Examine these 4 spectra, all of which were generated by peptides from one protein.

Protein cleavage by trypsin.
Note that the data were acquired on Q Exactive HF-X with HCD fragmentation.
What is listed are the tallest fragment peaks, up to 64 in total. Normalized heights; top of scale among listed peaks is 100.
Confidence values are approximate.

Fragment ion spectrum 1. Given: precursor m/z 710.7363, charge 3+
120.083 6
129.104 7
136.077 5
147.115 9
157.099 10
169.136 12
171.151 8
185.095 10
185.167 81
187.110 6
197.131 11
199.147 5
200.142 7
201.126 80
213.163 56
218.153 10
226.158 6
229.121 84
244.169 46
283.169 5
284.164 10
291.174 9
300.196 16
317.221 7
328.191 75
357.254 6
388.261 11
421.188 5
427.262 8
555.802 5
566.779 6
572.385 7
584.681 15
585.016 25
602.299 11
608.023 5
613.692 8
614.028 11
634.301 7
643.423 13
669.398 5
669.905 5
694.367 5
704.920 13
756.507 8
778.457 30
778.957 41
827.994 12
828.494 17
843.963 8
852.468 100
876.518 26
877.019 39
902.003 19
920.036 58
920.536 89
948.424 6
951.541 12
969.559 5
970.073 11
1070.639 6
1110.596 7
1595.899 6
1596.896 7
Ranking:
1. DIVVPGEHNVENALAAIAVAK [high]
Assignments: 852.47 is y17++, 229.12 is b2, 201.13 is a2, 328.19 is b3, 902.00 is y18++, 300.20 is a3, 643.42 is y7, 951.54 is y19++, 388.26 is y4, 218.15 is y2, 147.12 is y1, 427.26 is b4, 843.96 is y17-NH3++, 756.51 is y8, 129.10 is y1-H2O, 634.30 is int PGEHNV, 200.14 is y2-H2O, 572.39 is y6, 317.22 is y3, 1070.64 is y11, 421.19 is int PGEH

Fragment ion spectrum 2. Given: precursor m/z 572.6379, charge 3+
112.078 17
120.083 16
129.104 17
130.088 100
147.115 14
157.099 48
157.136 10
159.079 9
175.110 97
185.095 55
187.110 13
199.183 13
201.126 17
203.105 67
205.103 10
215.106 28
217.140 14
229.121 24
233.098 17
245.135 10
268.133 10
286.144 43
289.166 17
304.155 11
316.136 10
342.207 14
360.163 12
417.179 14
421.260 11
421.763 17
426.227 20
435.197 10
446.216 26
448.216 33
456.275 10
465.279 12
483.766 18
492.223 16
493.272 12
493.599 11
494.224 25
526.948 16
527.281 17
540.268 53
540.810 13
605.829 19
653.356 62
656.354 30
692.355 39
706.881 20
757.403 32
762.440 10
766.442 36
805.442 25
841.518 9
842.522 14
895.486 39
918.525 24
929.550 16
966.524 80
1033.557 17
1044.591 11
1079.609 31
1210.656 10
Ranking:
1. TTTTTMIAEILNHNR [high]
Assignments: 175.11 is a2, 966.52 is y8, 203.11 is b2, 653.36 is y5, 185.10 is b2-H2O, 540.27 is y4, 286.14 is b3-H2O, 895.49 is y7, 766.44 is y6, 757.40 is y13++, 1079.61 is y9, 656.35 is y11++, 706.88 is y12++, 426.23 is y3, 605.83 is y10++, 483.77 is y8++, 233.10 is int TM, 289.17 is y2, 217.14 is int MI-CO, 304.16 is b3, 435.20 is int TTTM, 245.14 is int MI, 205.10 is y3-NH3++, 1210.66 is y10

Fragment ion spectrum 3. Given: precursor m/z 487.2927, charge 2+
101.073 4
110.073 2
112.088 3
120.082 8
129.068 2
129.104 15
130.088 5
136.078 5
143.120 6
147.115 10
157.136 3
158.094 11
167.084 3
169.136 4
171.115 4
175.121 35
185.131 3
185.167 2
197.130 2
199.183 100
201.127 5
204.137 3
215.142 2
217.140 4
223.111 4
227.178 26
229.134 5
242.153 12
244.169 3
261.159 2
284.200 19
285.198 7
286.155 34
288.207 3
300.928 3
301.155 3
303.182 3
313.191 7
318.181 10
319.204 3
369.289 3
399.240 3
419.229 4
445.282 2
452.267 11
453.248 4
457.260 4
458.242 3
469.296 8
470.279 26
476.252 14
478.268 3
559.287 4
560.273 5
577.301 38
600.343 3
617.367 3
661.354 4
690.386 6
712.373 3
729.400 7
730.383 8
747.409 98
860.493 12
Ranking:
1. IIGITGTNGK [high]
Assignments: 199.18 is a2, 747.41 is y8, 577.30 is y6, 227.18 is b2, 284.20 is b3, 129.10 is y1-H2O, 476.25 is y5, 860.49 is y9, 147.12 is y1, 318.18 is y3, 730.38 is y8-NH3, 729.40 is y8-H2O, 143.12 is int IG-CO, 690.39 is y7, 560.27 is y6-NH3, 130.09 is y1-NH3, 559.29 is y6-H2O, 419.23 is y4, 171.12 is int IG, 204.14 is y2, 458.24 is y5-H2O, 301.16 is y3-NH3, 197.13 is int IT-H2O, 215.14 is int IT

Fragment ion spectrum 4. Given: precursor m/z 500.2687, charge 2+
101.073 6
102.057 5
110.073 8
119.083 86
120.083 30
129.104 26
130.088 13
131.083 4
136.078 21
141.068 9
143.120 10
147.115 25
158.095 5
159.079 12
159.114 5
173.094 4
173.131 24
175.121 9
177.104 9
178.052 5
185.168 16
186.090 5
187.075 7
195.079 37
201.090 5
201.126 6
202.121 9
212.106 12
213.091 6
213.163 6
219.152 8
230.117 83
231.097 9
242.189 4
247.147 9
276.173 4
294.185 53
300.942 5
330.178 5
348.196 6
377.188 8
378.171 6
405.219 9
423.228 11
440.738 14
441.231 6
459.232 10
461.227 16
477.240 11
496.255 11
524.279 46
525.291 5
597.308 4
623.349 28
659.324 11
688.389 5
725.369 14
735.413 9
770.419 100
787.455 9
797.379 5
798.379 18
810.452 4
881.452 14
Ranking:
1. TQFVTEFK [high]
Assignments: 770.42 is y6, 230.12 is b2, 294.19 is y2, 524.28 is y4, 120.08 is imm F, 623.35 is y5, 129.10 is y1-H2O, 147.12 is y1, 173.13 is int VT-CO, 440.74 is y7-H2O++, 881.45 is y7-NH3, 130.09 is y1-NH3, 212.11 is b2-H2O, 477.24 is int FVTE, 423.23 is y3, 459.23 is b4-NH3, 405.22 is y3-H2O, 247.15 is int FV, 202.12 is a2, 377.19 is b3, 219.15 is int FV-CO, 101.07 is imm Q, 378.17 is int TEF, 348.20 is int FVT, 441.23 is y7-NH3++, 201.13 is int VT, 213.09 is b2-NH3, 102.06 is imm E, 276.17 is y2-H2O
Probable second peptide in the scan: RPDLDAGIYSYAR/3 at m/z 499.59, with 175.12 is y1, 496.26 is y4, 597.31 is b5, 659.32 is y5, 725.37 is b7

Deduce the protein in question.
UDP-N-acetylmuramoylalanine--D-glutamate ligase (murD, A0AAW8REG1, Carnobacterium divergens).

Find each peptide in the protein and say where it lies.
IIGITGTNGK (114-123), TTTTTMIAEILNHNR (124-138), DIVVPGEHNVENALAAIAVAK (274-294), TQFVTEFK (317-324).

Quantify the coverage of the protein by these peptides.
They cover 54 of 460 residues (12%).